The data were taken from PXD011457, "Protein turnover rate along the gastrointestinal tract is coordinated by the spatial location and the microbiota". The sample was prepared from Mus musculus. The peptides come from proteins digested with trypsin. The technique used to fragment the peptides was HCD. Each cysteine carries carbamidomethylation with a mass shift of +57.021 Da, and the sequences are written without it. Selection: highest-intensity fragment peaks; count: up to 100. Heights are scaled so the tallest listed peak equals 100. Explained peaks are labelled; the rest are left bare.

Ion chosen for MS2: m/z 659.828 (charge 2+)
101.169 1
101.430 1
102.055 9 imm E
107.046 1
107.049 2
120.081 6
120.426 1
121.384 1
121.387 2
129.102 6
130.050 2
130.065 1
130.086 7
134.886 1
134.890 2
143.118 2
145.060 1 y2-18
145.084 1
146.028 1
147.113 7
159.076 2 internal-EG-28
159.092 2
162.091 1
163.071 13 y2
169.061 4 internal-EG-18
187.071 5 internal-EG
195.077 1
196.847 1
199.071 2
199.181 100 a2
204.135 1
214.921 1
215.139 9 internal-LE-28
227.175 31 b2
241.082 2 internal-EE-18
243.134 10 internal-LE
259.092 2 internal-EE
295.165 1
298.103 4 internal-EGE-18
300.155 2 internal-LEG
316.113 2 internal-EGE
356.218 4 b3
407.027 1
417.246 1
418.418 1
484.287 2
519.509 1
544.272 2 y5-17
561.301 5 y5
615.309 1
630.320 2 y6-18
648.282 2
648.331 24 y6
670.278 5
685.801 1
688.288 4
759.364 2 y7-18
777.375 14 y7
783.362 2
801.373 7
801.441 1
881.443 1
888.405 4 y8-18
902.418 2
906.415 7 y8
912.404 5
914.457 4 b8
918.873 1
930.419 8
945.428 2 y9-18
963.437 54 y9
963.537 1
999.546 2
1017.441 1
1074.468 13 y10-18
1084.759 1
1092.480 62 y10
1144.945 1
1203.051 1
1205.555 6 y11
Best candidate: LLEGEESRLESG (high, 99%)
PTMs: none
Intensity explained: 78%
From protein: Keratin, type II cytoskeletal 8 (Krt8, P11679)
Position in protein: 400-411
Species: Mus musculus
Specificity: one end was not made by the enzyme